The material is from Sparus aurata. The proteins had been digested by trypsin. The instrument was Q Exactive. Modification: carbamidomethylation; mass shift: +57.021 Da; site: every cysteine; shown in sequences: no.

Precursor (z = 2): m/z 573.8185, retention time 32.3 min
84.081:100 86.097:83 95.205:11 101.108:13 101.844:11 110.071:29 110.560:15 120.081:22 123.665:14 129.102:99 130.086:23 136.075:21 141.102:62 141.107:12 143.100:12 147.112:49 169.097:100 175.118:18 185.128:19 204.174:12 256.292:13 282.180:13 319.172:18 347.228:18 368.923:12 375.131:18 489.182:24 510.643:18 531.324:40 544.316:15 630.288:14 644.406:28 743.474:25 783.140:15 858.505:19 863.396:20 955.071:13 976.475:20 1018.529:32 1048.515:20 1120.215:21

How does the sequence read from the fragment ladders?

The precursor ion (m/z 573.8185, charge 2+) has a neutral mass of 1145.622 Da.

Start at 19.018 (water plus a proton) and follow the y series from the C-terminus:
y1 175.118: +156.100 = R
y3 319.172: +144.054 = a gap consistent with G + S
y5 531.324: +212.152 = a gap consistent with L/I + V
y6 644.406: +113.082 = L/I
y7 743.474: +99.068 = V
y8 858.505: +115.031 = D
y9 1018.529: +160.024 = C(+57.02)
Delta (MH+ - last y): 128.10 = K

Result: KCDVL{212.152}{144.054}R, incomplete where a mass is shown. L stands for leucine or isoleucine, which have the same mass.

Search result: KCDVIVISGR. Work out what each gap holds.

VI weighs 212.152, for the gap of 212.152.
SG weighs 144.053, for the gap of 144.054.
Peptide mass: 1145.623 Da (calculated).

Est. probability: 99%
Peak annotations: 84.081 Imm-K-NH3 | 86.097 Imm-L/I | 101.108 a1 | 175.118 y1 | 319.172 y3 | 375.131 internal-CDV | 531.324 y5 | 644.406 y6 | 743.474 y7 | 858.505 y8 | 1018.529 y9